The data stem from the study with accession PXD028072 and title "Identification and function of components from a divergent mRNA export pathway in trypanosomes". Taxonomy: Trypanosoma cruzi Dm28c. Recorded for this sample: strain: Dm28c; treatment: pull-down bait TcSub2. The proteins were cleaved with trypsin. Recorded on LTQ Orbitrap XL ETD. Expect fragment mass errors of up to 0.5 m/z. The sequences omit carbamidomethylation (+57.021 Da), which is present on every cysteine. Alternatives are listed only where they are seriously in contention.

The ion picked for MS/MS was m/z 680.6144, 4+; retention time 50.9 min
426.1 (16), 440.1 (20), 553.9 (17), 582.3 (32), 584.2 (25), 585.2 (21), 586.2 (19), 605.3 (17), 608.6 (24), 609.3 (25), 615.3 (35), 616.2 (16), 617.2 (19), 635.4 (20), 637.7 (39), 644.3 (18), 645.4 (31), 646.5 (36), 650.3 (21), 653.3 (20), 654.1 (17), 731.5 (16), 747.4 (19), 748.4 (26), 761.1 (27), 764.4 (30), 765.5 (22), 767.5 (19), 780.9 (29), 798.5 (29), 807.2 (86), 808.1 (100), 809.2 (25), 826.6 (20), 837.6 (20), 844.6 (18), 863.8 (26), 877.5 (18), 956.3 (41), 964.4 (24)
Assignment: [Acetyl]-M[Oxidation]LHAAVKPSLPASGVTHSLVGQFSAR
Assignment confidence: 99%
Modified residues: acetylation on the N-terminus and oxidation on M1; Error: +0.3 ppm; Matched intensity: 33%; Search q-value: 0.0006; Organism: Trypanosoma cruzi; Neutral mass: 2718.428 Da
Ions assigned:
440.1: b3
553.9: b10++
582.3: b5
615.3: b18+++
637.7: y19+++ or b12++
747.4: y7-NH3 or b22+++
764.4: y7
807.2: y16++
877.5: y8
956.3: y19++
964.4: y9